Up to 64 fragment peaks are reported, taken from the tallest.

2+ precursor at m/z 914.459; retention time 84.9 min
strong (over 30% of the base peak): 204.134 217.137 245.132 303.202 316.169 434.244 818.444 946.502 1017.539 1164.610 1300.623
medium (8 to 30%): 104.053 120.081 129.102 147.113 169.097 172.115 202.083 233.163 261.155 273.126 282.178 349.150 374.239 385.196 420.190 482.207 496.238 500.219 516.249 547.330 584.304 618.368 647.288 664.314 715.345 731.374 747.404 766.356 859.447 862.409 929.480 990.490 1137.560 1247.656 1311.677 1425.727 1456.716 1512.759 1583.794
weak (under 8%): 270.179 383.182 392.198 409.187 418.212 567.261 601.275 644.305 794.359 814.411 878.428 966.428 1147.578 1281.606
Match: MLASNFFAQAEALMVGK [0.99]
Calculated monoisotopic mass: 1826.9059 Da | Share of listed intensity explained: 71% | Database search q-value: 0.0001
Labelled peaks: 104.053 = imm(M) | 120.081 = imm(F) | 129.102 = y1-H2O | 147.113 = y1 | 202.083 = int SN | 204.134 = y2 | 217.137 = a2 | 245.132 = b2 | 303.202 = y3 | 316.169 = b3 | 349.150 = int SNF | 385.196 = b4-H2O | 409.187 = int NFF | 418.212 = int FAQA | 420.190 = int ASNF | 434.244 = y4 | 500.219 = b5-NH3 | 547.330 = y5 | 618.368 = y6 | 647.288 = b6-NH3 | 664.314 = b6 | 747.404 = y7 | 794.359 = b7-NH3 | 818.444 = y8 | 929.480 = y9-NH3 | 946.502 = y9 | 1017.539 = y10 | 1147.578 = y11-NH3 | 1164.610 = y11 | 1281.606 = b12 | 1311.677 = y12 | 1425.727 = y13 | 1512.759 = y14 | 1583.794 = y15

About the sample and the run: Digested with trypsin.